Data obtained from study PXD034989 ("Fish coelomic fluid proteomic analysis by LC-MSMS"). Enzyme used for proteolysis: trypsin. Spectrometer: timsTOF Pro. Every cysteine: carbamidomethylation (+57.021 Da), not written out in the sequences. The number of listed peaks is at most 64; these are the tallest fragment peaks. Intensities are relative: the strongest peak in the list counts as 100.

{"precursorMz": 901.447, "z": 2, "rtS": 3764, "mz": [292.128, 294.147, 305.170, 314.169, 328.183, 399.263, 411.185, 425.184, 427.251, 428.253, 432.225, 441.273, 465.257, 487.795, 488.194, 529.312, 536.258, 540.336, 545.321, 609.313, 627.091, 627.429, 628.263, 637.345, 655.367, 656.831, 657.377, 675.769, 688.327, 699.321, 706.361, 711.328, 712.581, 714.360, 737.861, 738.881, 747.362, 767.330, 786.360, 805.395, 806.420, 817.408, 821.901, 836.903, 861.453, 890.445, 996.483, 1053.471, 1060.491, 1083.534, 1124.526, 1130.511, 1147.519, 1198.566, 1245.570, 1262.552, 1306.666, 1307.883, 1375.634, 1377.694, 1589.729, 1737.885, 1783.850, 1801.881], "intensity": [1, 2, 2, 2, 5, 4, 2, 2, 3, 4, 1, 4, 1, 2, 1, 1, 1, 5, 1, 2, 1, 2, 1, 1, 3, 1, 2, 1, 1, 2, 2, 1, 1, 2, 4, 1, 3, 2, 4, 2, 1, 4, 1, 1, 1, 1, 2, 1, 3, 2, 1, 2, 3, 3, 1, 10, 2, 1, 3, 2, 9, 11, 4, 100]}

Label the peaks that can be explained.
294.147  y(2) +M[+15.9949]K
425.184  y(3) +M
609.313  y(5) +LA
817.408  y(7) +AH
1060.491  y(10) +GDA
1147.519  y(11) +S
1262.552  y(12) +D
1375.634  y(13) +L
688.327  y(13)^2
737.861  y(14)^2 +V
1589.729  y(15) +D
328.183  b(3) +LVD
427.251  b(4) +V
540.336  b(5) +L
655.367  b(6) +D
1306.666  b(13)
1377.694  b(14) +A
432.225  y(4)-CH4SO
1130.511  y(11)-NH3
786.360  y(15)-H2O^2
637.345  b(6)-H2O
399.263  a(4)
1801.881  prec
314.169  int(VDV)

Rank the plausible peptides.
{"LVDVLDSGDAAHLAMM[+15.9949]K": "fairly high", "LVDVLDSGDAAHLAM[+15.9949]MK": "very low"}
The peaks do not settle the modification site.

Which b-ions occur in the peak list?
b3, b4, b5, b6, b13 and b14.

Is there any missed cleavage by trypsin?
No missed cleavages.